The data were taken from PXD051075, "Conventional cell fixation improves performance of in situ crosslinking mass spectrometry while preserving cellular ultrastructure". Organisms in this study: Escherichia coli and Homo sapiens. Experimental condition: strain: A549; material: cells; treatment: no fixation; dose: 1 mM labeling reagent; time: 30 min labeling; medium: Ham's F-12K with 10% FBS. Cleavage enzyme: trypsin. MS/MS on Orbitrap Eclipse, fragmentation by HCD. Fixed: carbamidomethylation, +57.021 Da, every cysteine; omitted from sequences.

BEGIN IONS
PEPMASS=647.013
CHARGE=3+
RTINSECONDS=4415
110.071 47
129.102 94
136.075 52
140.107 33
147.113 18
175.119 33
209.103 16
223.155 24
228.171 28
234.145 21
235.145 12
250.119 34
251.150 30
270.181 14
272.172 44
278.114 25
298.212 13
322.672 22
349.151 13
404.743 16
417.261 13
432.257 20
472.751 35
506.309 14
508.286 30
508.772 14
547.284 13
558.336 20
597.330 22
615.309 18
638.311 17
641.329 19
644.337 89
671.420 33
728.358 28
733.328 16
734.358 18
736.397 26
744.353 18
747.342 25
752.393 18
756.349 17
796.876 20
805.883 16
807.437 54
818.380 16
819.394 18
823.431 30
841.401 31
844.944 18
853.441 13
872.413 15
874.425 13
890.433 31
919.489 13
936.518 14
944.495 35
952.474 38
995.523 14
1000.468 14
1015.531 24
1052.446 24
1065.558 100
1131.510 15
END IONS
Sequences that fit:
- HLK[Propionyl]ALTSELANARDESK | tentative
Neutral mass: 1938.017 Da
Assignments: 110.071 Imm-H, 129.102 y1-H2O, 147.113 y1, 223.155 a2, 234.145 y2, 251.150 b2, 417.261 b3-H2O, 506.309 b4, 819.394 y7, 844.944 y15²⁺, 853.441 b15²⁺, 872.413 y8-H2O, 890.433 y8, 919.489 b8-NH3, 936.518 b8